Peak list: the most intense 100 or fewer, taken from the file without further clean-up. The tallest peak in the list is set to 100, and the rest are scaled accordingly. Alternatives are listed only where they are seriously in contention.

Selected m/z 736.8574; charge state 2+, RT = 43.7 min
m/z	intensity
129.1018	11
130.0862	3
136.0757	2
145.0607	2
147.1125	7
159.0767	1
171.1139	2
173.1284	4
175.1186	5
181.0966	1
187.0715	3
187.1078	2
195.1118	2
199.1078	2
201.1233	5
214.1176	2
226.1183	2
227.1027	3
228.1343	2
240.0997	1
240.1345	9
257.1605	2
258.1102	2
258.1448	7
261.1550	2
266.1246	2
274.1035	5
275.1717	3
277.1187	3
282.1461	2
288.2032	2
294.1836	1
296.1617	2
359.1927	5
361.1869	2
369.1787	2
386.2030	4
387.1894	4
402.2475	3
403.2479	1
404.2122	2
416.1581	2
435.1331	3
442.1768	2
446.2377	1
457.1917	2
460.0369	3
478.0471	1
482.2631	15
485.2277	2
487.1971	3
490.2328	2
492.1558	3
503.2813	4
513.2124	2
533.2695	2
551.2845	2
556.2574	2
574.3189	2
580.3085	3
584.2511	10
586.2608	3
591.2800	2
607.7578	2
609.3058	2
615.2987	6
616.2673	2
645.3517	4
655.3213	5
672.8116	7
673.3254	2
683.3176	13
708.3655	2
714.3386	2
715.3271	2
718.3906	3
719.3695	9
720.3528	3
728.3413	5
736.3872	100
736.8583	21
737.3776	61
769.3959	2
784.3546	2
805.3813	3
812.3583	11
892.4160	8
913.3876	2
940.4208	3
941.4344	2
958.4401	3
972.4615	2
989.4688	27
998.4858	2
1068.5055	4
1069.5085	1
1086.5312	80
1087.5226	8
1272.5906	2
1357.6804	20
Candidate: ISGEPPSC[Carbamidomethyl]AAVEQK
Confidence in the match: 99%
Chemical formula: C61H101N17O23S | Calculated mass: 1471.6977 Da | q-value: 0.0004 | Precursor neutral mass: 1471.700 Da
Assignments: y1-H2O = 129.1018; y1-NH3 = 130.0862; internal-SG = 145.0607; y1 = 147.1125; internal-GE-CO = 159.0767; internal-AV = 171.1139; a2 = 173.1284; internal-GE = 187.0715; internal-PP = 195.1118; internal-EP-CO = 199.1078; b2 = 201.1233; internal-EP = 227.1027; internal-EQ-H2O = 240.0997; b3-H2O = 240.1345; y2-H2O = 257.1605; internal-EQ = 258.1102; b3 = 258.1448; internal-SGE = 274.1035; y2 = 275.1717; internal-PPS = 282.1461; a4 = 359.1927; b4-H2O = 369.1787; y3-H2O = 386.2030; b4 = 387.1894; y3 = 404.2122; internal-PSC[Carbamidomethyl]A = 416.1581; internal-PPSC[Carbamidomethyl] = 442.1768; internal-PSC[Carbamidomethyl]AA = 487.1971; y4 = 503.2813; internal-PPSC[Carbamidomethyl]A = 513.2124; y5 = 574.3189; internal-PPSC[Carbamidomethyl]AA = 584.2511; internal-PSC[Carbamidomethyl]AAV = 586.2608; y6 = 645.3517; precursor-NH3++ = 728.3413; precursor++ = 736.8583; y7 = 805.3813; y8 = 892.4160; y9 = 989.4688; y10-H2O = 1068.5055; y10-H2O iso1 = 1069.5085; y10 = 1086.5312; y12 = 1272.5906

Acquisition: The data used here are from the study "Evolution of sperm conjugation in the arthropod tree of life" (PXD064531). Sample conditions: organism: Cuerna striata; material: spermatostyles (pooled from several males); extract: SDS-PAGE gel slice, in-gel tryptic digest; fraction: gel slice 2. The proteins had been digested by trypsin. The instrument was Orbitrap Fusion Lumos.